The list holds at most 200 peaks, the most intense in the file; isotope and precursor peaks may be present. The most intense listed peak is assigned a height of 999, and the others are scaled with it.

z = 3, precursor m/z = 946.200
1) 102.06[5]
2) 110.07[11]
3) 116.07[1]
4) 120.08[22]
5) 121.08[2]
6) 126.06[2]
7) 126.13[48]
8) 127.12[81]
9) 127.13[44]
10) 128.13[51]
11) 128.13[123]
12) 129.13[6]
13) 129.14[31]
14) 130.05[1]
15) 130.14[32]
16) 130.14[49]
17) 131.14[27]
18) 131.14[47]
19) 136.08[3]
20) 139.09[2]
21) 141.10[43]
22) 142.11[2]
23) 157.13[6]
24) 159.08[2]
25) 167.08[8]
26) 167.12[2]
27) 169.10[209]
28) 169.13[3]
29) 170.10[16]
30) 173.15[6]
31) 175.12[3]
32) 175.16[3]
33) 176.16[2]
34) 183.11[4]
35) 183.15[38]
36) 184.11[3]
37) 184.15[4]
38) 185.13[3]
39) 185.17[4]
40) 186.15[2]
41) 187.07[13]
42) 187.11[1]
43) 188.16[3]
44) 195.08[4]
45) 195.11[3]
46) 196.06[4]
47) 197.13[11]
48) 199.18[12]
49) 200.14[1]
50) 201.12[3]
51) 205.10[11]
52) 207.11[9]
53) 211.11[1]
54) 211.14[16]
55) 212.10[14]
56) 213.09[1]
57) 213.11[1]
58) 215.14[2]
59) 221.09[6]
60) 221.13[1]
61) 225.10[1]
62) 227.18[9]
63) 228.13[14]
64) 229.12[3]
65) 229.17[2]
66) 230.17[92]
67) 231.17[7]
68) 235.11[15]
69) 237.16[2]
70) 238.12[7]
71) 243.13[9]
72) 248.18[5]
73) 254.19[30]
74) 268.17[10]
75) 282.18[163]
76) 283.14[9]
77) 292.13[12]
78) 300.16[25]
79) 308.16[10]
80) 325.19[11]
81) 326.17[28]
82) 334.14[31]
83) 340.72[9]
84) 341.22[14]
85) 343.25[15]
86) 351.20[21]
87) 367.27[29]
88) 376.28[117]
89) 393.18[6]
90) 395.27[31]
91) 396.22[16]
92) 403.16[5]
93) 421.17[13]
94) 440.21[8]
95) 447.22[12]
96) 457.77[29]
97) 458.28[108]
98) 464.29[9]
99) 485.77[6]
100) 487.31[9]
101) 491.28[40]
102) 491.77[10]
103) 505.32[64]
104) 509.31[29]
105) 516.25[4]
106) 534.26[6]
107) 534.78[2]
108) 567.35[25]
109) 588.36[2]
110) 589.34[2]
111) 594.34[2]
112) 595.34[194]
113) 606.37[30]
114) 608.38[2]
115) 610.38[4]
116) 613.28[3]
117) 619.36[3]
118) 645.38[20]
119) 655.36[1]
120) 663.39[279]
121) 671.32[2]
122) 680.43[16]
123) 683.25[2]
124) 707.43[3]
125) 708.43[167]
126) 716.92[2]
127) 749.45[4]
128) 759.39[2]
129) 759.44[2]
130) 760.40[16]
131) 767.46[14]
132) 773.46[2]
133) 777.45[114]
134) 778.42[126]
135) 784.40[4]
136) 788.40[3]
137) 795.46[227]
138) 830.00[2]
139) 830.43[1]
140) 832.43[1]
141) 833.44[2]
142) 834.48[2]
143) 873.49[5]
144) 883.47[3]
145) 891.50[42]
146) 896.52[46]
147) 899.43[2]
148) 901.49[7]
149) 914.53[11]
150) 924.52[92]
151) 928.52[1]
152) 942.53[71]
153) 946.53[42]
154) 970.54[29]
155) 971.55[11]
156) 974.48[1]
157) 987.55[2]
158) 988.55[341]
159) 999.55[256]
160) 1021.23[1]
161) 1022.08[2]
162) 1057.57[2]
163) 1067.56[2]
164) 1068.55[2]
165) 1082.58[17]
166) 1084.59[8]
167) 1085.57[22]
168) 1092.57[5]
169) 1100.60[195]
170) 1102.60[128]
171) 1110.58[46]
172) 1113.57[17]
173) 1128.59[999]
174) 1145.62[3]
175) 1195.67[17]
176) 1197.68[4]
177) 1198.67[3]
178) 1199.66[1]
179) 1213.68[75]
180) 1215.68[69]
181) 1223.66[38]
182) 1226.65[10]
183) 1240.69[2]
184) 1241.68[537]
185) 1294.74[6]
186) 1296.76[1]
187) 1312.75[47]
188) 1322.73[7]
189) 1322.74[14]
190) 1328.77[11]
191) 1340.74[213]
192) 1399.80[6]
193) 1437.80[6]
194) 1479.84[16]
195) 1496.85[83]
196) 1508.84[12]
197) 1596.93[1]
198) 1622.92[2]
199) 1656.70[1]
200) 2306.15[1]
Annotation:
m/z 376.28: y1
m/z 505.32: y2
m/z 606.37: y3
m/z 663.39: y4
m/z 778.42: y5
m/z 891.50: y6
m/z 988.55: y7
m/z 1102.60: y8
m/z 1215.68: y9
m/z 1328.77: y10
m/z 1399.80: y11
m/z 1496.85: y12
m/z 343.25: b1
m/z 458.28: b2
m/z 595.34: b3
m/z 708.43: b4
m/z 795.46: b5
m/z 942.53: b6
m/z 999.55: b7
m/z 1128.59: b8
m/z 1241.68: b9
m/z 1340.74: b10
m/z 1437.80: b11
m/z 1508.84: b12
m/z 487.31: y2-H2O
m/z 588.36: y3-H2O
m/z 589.34: y3-NH3
m/z 645.38: y4-H2O
m/z 760.40: y5-H2O
m/z 873.49: y6-H2O
m/z 970.54: y7-H2O
m/z 485.77: y7-H2O^2
m/z 1084.59: y8-H2O
m/z 1085.57: y8-NH3
m/z 1197.68: y9-H2O
m/z 1479.84: y12-NH3
m/z 777.45: b5-H2O
m/z 924.52: b6-H2O
m/z 491.28: b7-H2O^2
m/z 1110.58: b8-H2O
m/z 1223.66: b9-H2O
m/z 1322.74: b10-H2O
m/z 567.35: a3
m/z 680.43: a4
m/z 767.46: a5
m/z 914.53: a6
m/z 971.55: a7
m/z 1100.60: a8
m/z 1213.68: a9
m/z 1312.75: a10
m/z 141.10: internal-PA-CO
m/z 157.13: internal-AI-CO
m/z 159.08: internal-GT
m/z 169.10: internal-PA
m/z 169.13: internal-VP-CO
m/z 183.11: internal-LS-H2O
m/z 183.15: internal-PL-CO
m/z 184.11: internal-NP-CO
m/z 185.13: internal-AI
m/z 187.07: internal-GE
m/z 197.13: internal-VP
m/z 199.18: internal-II-CO
m/z 200.14: internal-IN-CO
m/z 201.12: internal-LS
m/z 205.10: internal-FG
m/z 207.11: internal-SF-CO
m/z 211.14: internal-PL
m/z 212.10: internal-NP
m/z 215.14: internal-EL-CO
m/z 227.18: internal-II
m/z 228.13: internal-IN
m/z 229.12: internal-LD
m/z 235.11: internal-SF
m/z 243.13: internal-EL
m/z 268.17: internal-VPA
m/z 282.18: internal-PAI
m/z 292.13: internal-SFG
m/z 300.16: internal-GEL
m/z 325.19: internal-INP
m/z 326.17: internal-PLD
m/z 334.14: internal-FGE
m/z 341.22: internal-IIN
m/z 395.27: internal-PAII
m/z 421.17: internal-SFGE
m/z 440.21: internal-NPLD
m/z 447.22: internal-FGEL
m/z 509.31: internal-PAIIN
m/z 613.28: internal-PLDGTE
m/z 102.06: Imm-E
m/z 110.07: Imm-H
m/z 120.08: Imm-F
m/z 230.17: tag ion
m/z 126.13: reporter ion
m/z 127.12: reporter ion
m/z 127.13: reporter ion
m/z 128.13: reporter ion
m/z 128.13: reporter ion
m/z 129.13: reporter ion
m/z 129.14: reporter ion
m/z 130.14: reporter ion
m/z 130.14: reporter ion
m/z 131.14: reporter ion
m/z 131.14: reporter ion
m/z 121.08: Imm-F+i
m/z 142.11: internal-PA-CO+i
m/z 170.10: internal-PA+i
m/z 184.15: internal-PL-CO+i
m/z 213.11: internal-NP+i
m/z 231.17: tag ion+i
m/z 491.77: b7-H2O^2+i
Proposed peptides:
1. [TMT6plex]-IDHLSFGELVPAIINPLDGTEK[TMT6plex] - 99%
Formula: C124[13C]8H212N28[15N]2O38 | Share of listed intensity explained: 93% | Cleavages seen: 21 of 21 | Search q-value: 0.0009 | Protein match: Endoplasmic reticulum-Golgi intermediate compartment protein 2 (ERGIC2, Q96RQ1) | Taxon: Homo sapiens | Precursor neutral mass: 2835.578 Da

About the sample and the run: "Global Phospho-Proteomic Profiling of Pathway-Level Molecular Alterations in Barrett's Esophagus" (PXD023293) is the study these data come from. The origin of the sample is Homo sapiens. Sample conditions: material: esophageal biopsy; multiplexed: Barrett's esophagus, paired adjacent normal and non-Barrett's control biopsies. Peptides were produced with trypsin as the protease. Instrument = Q Exactive HF-X. Where isotope peaks gave a fragment's charge, it was converted to its singly charged m/z.